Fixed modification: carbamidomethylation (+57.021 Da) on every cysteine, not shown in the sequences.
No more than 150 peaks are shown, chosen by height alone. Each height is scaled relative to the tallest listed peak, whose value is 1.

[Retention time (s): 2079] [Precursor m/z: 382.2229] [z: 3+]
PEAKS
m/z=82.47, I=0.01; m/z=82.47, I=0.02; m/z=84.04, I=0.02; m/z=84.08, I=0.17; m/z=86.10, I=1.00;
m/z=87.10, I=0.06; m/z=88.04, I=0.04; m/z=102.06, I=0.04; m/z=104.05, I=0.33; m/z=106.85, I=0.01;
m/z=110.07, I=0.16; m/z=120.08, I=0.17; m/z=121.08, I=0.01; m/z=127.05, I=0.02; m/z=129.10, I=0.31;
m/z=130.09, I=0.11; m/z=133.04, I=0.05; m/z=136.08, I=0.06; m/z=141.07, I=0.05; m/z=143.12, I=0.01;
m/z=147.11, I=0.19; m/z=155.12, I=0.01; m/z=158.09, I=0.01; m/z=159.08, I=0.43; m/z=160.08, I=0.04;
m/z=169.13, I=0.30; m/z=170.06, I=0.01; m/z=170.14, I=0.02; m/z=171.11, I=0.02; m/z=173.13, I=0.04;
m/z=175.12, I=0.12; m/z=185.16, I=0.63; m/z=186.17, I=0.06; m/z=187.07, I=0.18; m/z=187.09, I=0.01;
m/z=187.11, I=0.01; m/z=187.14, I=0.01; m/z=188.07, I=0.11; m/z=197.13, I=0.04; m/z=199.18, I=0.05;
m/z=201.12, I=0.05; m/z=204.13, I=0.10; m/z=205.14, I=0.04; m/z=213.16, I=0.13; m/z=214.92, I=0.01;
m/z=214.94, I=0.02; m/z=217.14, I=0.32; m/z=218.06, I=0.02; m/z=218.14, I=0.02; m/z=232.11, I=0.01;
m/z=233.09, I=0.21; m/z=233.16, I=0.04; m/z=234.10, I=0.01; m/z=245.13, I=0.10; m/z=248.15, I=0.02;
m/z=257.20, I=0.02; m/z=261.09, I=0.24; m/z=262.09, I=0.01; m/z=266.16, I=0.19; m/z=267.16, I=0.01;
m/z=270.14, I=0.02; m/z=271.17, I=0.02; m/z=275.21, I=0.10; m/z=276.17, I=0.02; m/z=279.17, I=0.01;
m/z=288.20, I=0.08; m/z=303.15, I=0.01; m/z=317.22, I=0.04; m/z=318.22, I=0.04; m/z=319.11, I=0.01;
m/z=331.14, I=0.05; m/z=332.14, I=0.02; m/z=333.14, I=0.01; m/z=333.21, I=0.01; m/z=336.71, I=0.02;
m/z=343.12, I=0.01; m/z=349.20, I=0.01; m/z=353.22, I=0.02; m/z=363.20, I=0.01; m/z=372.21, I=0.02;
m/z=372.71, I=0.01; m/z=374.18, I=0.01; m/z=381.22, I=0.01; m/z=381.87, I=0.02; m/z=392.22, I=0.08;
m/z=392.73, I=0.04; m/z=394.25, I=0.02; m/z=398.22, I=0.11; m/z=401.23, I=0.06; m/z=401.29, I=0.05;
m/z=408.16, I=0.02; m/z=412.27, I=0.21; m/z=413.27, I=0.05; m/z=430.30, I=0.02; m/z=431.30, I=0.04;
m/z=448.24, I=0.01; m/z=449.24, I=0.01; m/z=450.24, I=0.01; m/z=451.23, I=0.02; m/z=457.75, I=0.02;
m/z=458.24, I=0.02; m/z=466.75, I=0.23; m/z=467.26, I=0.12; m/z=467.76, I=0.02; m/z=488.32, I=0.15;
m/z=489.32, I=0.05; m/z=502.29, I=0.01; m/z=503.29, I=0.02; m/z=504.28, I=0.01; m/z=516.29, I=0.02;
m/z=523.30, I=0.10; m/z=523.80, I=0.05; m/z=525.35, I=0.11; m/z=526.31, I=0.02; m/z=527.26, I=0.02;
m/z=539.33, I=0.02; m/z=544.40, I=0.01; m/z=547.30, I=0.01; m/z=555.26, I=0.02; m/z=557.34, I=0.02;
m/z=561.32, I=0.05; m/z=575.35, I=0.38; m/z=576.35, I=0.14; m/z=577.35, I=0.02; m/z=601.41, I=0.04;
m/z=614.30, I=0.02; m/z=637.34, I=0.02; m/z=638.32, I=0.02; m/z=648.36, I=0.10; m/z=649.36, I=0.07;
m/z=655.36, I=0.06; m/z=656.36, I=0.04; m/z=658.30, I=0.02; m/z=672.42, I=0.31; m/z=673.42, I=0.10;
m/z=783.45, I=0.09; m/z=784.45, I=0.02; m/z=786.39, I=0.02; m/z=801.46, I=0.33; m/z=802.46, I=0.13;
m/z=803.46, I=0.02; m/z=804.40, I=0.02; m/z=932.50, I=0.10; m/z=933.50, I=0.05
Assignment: VLMEFIHKK
Estimated confidence: 99%
Next best: none in contention
Calculated mass: 1143.6474 Da; Intensity explained: 64%; Bond coverage: 8 of 8; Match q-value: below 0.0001; Protein: Ribosomal protein L19 (100122206, A0A7M7QWL6); Protein positions: 137-145; Protein's organism: Nasonia vitripennis; Precursor neutral mass: 1143.647 Da
Annotation: [(147.11, "y1"), (275.21, "y2"), (412.27, "y3"), (525.35, "y4"), (672.42, "y5"), (336.71, "y5++"), (801.46, "y6"), (401.23, "y6++"), (932.50, "y7"), (466.75, "y7++"), (523.30, "y8++"), (349.20, "y8+++"), (213.16, "b2"), (129.10, "y1-H2O"), (130.09, "y1-NH3"), (257.20, "y2-H2O"), (394.25, "y3-H2O"), (783.45, "y6-H2O"), (392.22, "y6-H2O++"), (457.75, "y7-H2O++"), (458.24, "y7-NH3++"), (185.16, "a2"), (217.14, "int LM-CO"), (233.09, "int ME-CO"), (245.13, "int LM"), (261.09, "int ME"), (266.16, "int HK"), (398.22, "int FIH"), (408.16, "int MEF"), (526.31, "int FIHK"), (527.26, "int EFIH"), (84.04, "E-H2O immonium"), (84.08, "K-NH3 immonium"), (86.10, "L/I immonium"), (102.06, "E immonium"), (104.05, "M immonium"), (110.07, "H immonium"), (120.08, "F immonium"), (87.10, "L/I immonium isotope"), (121.08, "F immonium isotope"), (186.17, "a2 isotope"), (218.14, "int LM-CO isotope"), (234.10, "int ME-CO isotope"), (262.09, "int ME isotope"), (267.16, "int HK isotope"), (392.73, "y6-H2O++ isotope"), (413.27, "y3 isotope"), (467.26, "y7++ isotope"), (467.76, "y7++ 2nd isotope"), (523.80, "y8++ isotope"), (673.42, "y5 isotope"), (784.45, "y6-H2O isotope"), (802.46, "y6 isotope"), (933.50, "y7 isotope")]

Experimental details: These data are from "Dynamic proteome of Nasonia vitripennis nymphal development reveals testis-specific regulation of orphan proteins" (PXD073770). The sample was taken from Nasonia vitripennis. Proteomic profiling of heads, legs and testes of Nasonia vitripennis males across four successive pupal stages (white, red-eyed white, bicolor, black nymph), with a focus on testis differentiation. Each tissue and stage was sampled as three independent pools of 64 wasps. Proteins were cut into peptides with trypsin. Acquisition was done on Q Exactive HF.